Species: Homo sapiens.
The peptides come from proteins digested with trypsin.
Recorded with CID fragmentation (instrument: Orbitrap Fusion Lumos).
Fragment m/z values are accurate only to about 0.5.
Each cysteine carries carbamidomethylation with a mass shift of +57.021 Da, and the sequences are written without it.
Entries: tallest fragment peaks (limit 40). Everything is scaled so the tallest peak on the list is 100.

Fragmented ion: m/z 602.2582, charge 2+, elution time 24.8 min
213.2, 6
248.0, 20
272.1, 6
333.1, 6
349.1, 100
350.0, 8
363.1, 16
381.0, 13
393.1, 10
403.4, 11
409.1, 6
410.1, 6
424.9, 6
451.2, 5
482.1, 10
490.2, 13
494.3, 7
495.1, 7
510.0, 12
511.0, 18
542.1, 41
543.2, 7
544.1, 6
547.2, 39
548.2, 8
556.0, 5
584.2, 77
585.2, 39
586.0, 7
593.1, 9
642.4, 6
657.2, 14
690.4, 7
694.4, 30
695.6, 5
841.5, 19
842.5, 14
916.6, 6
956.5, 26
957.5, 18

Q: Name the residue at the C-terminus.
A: R, arginine.

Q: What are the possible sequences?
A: SCDFFGSEVR
Probability: 0.99

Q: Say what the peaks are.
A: [(248.0, "b2"), (363.1, "b3"), (403.4, "y3"), (482.1, "a4"), (490.2, "y4"), (510.0, "b4"), (547.2, "y5"), (548.2, "y5 iso1"), (593.1, "p-H2O 2+"), (657.2, "b5"), (694.4, "y6"), (841.5, "y7"), (956.5, "y8"), (957.5, "y8 iso1")]